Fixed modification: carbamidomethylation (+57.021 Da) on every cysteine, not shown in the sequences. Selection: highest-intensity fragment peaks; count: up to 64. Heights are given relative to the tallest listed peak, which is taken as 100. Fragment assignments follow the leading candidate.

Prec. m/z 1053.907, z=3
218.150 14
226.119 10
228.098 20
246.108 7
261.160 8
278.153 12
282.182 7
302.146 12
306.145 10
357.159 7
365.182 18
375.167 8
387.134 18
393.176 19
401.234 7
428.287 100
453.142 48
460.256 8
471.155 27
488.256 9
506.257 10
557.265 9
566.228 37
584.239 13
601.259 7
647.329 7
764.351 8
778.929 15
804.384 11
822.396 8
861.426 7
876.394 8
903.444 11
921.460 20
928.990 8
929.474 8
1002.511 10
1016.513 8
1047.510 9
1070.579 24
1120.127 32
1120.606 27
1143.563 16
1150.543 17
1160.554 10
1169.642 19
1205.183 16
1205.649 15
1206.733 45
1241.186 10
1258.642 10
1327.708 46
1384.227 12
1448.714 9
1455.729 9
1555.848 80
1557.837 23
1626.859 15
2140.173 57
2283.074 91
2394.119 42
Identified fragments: 218.150: y_2 +AK, 428.287: y_4 +PL, 1206.733: y_12, 1555.848: y_15 +PHN(deam), 928.990: y_18++ +TEA, 2140.173: y_21 +GLL, 1070.579: y_21++, 1120.127: y_22++ +V, 1169.642: y_23++ +V, 1205.183: y_24++ +A, 1327.708: y_27++ +SSA, 246.108: b_3 +STG, 393.176: b_4 +F, 506.257: b_5 +L, 822.396: b_9, 921.460: b_10 +V, 228.098: b_3-H2O, 375.167: b_4-H2O, 488.256: b_5-H2O, 804.384: b_9-H2O, 903.444: b_10-H2O, 1002.511: b_11-H2O, 365.182: a_4, 261.160: int(FL), 282.182: int(ALP), 306.145: int(TGF)
Suggested sequence: STGFLSSAAVVGLLTEAPHN(deam)GPNLVNALPLAK
Probability: 85%
Mods: deamidation on N20 | Formula: C142H231N37O44 | Calculated mass: 3158.6976 Da | Bonds covered: 12 of 31 | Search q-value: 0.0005 | Protein's organism: Danio rerio | Neutral mass: 3158.699 Da | Residues whose order the peaks leave open: S1-G3, S6-A8, G12-L14, T15-A17, P18-N20, G21-L28, P29-L30, A31-K32

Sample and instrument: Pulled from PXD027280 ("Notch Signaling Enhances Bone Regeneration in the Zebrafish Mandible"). Species of origin: Danio rerio. Conditions of this sample: material: regenerating mandible tissue. The enzyme used for digestion was trypsin. For these measurements the instrument was Q Exactive HF. Fragment peaks have been charge-reduced to 1+ wherever their charge could be determined.